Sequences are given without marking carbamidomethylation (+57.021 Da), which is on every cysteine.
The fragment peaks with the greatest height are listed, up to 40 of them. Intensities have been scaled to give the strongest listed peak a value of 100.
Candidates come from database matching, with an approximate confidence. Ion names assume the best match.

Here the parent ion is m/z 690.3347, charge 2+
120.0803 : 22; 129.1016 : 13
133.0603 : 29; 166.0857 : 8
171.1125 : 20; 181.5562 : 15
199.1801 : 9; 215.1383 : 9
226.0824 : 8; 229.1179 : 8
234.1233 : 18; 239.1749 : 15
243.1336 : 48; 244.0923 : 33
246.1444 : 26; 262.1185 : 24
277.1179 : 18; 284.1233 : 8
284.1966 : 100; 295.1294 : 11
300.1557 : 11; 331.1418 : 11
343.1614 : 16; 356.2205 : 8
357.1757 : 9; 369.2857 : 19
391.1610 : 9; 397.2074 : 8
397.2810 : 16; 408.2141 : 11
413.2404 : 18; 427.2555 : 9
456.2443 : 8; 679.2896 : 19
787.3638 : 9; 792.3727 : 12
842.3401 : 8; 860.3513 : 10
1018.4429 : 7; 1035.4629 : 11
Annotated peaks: 133.0603 (y1), 246.1444 (y2), 262.1185 (b2), 679.2896 (b6), 792.3727 (b7), 1035.4629 (b9), 229.1179 (y2-NH3), 456.2443 (y4-NH3), 331.1418 (b3-H2O), 1018.4429 (b9-NH3), 234.1233 (a2), 300.1557 (int AID), 343.1614 (int DQV), 357.1757 (int IDQ), 120.0803 (immonium F)
Proposed peptides: {"NFSMQAIDQVIN": "confident, 99%"}
Modified residues: none | Formula: C59H94N16O20S | Monoisotopic mass: 1378.6551 Da | Precursor error: -0.2 ppm | Source protein: Pyruvate dehydrogenase E1 component subunit beta, mitochondrial (PDHB, P11177) | Residues: 114-125 | Organism: Homo sapiens | Stretches of unproven order: N1-F2, S3-A6, D8-Q9

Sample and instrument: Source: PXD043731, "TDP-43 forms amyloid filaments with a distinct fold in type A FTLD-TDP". Material from Homo sapiens was analysed. Enzyme used for proteolysis: chymotrypsin. Acquisition details: instrument Orbitrap Eclipse, fragmentation HCD.